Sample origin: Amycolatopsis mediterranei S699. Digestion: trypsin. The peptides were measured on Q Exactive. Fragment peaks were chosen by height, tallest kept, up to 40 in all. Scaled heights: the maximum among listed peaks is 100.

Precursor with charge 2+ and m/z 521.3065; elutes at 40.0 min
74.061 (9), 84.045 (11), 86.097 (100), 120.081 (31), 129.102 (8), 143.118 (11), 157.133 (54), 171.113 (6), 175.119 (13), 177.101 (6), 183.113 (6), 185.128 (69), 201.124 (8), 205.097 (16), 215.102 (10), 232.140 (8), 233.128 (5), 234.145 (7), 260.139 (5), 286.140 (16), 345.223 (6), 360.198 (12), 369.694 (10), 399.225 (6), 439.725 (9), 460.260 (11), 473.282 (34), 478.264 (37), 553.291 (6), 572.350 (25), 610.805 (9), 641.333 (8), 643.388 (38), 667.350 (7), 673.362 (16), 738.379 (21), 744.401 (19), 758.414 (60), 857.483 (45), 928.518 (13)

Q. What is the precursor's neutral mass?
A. That works out to 1040.598 Da: (m/z − 1.00728) × 2.

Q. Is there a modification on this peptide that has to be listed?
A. No, none to report.

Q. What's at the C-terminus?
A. Arginine, i.e. R.

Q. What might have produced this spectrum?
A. {"LAVDAVLQGR": 0.99}

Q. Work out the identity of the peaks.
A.
y1: 175.119
y2: 232.140
y3: 360.198
y4: 473.282
y5: 572.350
y6: 643.388
y7: 758.414
y8: 857.483
y9: 928.518
b2: 185.128
b4: 399.225
a2: 157.133
internal AV-CO: 143.118
internal AV: 171.113
internal VD: 215.102
internal AVD: 286.140
immonium Q-NH3: 84.045
immonium L/I: 86.097

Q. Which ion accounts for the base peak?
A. For m/z 86.097, the assignment is immonium L/I: the immonium ion of leucine or isoleucine.